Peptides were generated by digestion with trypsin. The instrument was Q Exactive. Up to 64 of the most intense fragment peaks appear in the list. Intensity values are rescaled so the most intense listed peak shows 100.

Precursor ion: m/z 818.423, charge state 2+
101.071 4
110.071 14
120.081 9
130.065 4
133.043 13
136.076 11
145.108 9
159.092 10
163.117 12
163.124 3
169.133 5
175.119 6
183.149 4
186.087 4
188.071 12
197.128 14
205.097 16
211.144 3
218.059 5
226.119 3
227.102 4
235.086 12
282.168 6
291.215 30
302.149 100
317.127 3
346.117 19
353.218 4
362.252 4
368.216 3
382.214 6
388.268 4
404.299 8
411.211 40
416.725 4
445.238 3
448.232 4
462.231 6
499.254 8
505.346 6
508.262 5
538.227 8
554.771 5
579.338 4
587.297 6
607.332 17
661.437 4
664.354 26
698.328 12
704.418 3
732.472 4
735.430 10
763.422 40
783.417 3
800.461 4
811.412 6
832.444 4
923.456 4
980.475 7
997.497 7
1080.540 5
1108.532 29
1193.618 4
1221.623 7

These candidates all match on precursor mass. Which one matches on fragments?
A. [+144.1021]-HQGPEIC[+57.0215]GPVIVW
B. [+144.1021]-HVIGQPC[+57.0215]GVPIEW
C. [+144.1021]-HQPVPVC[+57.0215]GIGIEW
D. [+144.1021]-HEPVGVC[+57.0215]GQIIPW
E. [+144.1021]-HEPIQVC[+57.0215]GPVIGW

D: [+144.1021]-HEPVGVC[+57.0215]GQIIPW.

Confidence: 99%
Marked peaks:
205.097: y(1)
302.149: y(2)
282.168: b(1)
411.211: b(2)
508.262: b(3)
607.332: b(4)
664.354: b(5)
763.422: b(6)
382.214: b(6)^2+
923.456: b(7)
462.231: b(7)^2+
980.475: b(8)
1108.532: b(9)
554.771: b(9)^2+
1221.623: b(10)
579.338: a(4)
735.430: a(6)
1080.540: a(9)
1193.618: a(10)
169.133: PV-28 internal
183.149: IP-28 internal
186.087: GQ internal
197.128: PV internal
211.144: IP internal
218.059: C[+57.0215]G internal
227.102: EP internal
317.127: GVC[+57.0215] internal
346.117: C[+57.0215]GQ internal
353.218: PVGV internal
101.071: immonium Q
110.071: immonium H
133.043: immonium C(cam)
159.092: immonium W
145.108: intact tag